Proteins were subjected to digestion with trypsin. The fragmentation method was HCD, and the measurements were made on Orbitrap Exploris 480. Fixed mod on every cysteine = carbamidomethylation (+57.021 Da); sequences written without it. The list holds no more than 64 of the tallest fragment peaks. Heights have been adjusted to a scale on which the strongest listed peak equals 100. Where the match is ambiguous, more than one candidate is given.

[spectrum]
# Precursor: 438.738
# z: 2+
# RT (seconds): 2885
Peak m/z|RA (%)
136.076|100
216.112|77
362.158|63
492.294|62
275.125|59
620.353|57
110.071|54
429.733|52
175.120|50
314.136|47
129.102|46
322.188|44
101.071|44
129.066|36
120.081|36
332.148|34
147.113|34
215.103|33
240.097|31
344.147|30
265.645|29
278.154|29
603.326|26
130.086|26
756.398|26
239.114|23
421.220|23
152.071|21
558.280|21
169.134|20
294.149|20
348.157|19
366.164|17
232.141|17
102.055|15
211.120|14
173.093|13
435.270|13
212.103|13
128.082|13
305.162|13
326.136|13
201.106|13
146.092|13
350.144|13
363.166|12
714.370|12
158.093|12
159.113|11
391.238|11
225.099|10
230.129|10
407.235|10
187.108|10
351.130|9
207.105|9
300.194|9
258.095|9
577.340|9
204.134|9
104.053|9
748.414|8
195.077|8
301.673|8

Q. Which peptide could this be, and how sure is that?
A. QQQGLFR
How sure: 99%

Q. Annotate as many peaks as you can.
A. 101.071 (a1); 120.081 (Imm-F); 158.093 (y1-NH3); 175.120 (y1); 239.114 (b2-H2O); 240.097 (b2-NH3); 305.162 (y2-NH3); 322.188 (y2); 429.733 (precursor-H2O 2+); 435.270 (y3); 492.294 (y4); 603.326 (y5-NH3); 620.353 (y5); 748.414 (y6)

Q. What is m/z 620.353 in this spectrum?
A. Identity of m/z 620.353: y5 - the last 5 residues (QGLFR), charge 1+.

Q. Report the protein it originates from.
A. Vitellogenin (VG, Q27309), residues 168 to 174; number of other genes with the same peptide: 1.